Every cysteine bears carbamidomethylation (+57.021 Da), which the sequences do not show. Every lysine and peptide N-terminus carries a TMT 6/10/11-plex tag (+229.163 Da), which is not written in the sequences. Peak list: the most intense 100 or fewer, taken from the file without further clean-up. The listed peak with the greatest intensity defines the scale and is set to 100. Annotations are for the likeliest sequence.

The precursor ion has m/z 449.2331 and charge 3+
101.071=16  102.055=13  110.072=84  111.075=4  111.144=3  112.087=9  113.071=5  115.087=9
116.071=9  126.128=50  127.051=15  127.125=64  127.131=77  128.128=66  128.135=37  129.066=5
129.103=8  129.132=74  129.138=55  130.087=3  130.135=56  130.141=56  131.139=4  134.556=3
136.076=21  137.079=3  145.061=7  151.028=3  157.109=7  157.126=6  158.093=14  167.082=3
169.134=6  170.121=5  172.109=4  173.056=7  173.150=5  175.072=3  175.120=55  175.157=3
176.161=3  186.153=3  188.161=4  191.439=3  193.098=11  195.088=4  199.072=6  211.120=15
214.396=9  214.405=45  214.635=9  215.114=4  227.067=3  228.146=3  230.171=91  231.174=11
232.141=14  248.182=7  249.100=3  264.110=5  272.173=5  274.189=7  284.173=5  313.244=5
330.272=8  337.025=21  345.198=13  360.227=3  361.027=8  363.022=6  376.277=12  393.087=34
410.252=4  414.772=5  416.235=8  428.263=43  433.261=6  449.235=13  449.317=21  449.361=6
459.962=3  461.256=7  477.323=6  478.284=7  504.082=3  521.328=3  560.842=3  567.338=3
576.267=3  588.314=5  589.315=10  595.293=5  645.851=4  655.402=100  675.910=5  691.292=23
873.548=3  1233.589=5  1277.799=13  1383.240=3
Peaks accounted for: 175.120 = y1; 232.141 = y2; 428.263 = y4; 214.635 = y4^2; 655.402 = y6; 345.198 = b1; 416.235 = b2; 576.267 = b3; 691.292 = b4; 157.109 = y1-H2O; 158.093 = y1-NH3; 215.114 = y2-NH3; 410.252 = y4-H2O; 567.338 = y5-NH3; 284.173 = y5-NH3^2; 449.235 = precursor^3; 112.087 = Imm-R-NH3; 230.171 = tag ion; 126.128 = reporter; 127.125 = reporter; 127.131 = reporter; 128.128 = reporter; 128.135 = reporter; 129.132 = reporter; 129.138 = reporter; 130.135 = reporter; 130.141 = reporter; 131.139 = reporter; 231.174 = tag ion M+1
Best match: DACDARPVGR
P(correct): 99%
Modified residues: only the fixed ones
Formula: C51[13C]4H93N18[15N]O18S
Calculated mass: 1344.6771 Da
Intensity explained: 61%
Measured neutral mass: 1344.677 Da

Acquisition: Taxon: Homo sapiens. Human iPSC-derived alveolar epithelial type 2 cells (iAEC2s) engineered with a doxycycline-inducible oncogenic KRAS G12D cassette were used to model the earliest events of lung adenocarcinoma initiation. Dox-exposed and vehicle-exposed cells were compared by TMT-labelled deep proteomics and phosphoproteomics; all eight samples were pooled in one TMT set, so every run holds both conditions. Proteins were subjected to digestion with trypsin. Which instrument? Q Exactive HF-X. Fragments with a clear isotope pattern were recalculated as singly charged ions.